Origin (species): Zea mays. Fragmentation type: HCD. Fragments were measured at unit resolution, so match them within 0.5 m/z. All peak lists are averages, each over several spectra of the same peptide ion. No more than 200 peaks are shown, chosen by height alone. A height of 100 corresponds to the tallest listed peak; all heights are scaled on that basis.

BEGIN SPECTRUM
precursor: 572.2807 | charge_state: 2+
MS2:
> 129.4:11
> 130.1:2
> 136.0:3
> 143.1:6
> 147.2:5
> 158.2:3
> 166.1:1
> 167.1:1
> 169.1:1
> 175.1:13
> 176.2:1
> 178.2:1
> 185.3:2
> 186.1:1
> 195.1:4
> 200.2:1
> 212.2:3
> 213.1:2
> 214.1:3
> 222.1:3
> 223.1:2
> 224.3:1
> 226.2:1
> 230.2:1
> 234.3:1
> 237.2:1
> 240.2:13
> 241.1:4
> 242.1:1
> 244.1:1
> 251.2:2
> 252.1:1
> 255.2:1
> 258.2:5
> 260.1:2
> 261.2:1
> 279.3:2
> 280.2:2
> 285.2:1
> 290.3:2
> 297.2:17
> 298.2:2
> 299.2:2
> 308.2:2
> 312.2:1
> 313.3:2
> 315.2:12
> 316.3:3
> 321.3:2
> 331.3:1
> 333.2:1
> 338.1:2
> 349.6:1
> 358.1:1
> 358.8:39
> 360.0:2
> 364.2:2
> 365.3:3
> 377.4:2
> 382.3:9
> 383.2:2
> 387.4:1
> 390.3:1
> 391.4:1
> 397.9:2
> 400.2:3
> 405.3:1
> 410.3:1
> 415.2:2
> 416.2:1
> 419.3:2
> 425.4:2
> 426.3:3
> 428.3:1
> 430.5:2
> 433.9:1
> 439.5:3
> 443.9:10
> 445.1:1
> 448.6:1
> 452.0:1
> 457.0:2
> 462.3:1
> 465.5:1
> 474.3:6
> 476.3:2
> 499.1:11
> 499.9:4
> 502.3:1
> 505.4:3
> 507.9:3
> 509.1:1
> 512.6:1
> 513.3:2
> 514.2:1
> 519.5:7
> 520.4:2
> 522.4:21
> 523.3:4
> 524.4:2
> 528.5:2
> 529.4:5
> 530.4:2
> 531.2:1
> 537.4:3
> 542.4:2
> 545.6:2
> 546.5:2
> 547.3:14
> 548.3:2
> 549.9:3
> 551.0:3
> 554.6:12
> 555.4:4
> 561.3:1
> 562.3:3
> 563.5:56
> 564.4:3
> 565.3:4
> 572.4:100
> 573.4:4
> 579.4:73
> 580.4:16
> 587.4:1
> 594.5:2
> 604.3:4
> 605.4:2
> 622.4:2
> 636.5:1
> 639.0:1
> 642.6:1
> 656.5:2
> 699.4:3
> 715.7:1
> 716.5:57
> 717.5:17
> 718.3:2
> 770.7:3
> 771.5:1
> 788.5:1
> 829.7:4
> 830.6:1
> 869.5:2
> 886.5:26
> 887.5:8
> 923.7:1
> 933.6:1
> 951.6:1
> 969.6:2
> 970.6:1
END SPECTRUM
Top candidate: EQGIHGPSYR - firm
Mods: none | Chemical formula: C49H74N16O16 | Matched intensity: 54% | Bond coverage: 7 of 9 | Residues the ladder does not order: E1-Q2, S8-Y9
Explained peaks:
158.2 → y1-17
175.1 → y1
240.2 → b2-18
258.2 → b2
297.2 → b3-18
315.2 → b3
321.3 → y2-17
358.8 → y6^2+
410.3 → b4-18
425.4 → y3
428.3 → b4
443.9 → y8^2+
505.4 → y4-17
522.4 → y4
523.3 → y4 isotope
547.3 → b5-18
562.3 → y5-17
563.5 → parent-18^2+
565.3 → b5
579.4 → y5
580.4 → y5 isotope
604.3 → b6-18
605.4 → b6-18 isotope
622.4 → b6
699.4 → y6-17
716.5 → y6
717.5 → y6 isotope
869.5 → y8-17
886.5 → y8
887.5 → y8 isotope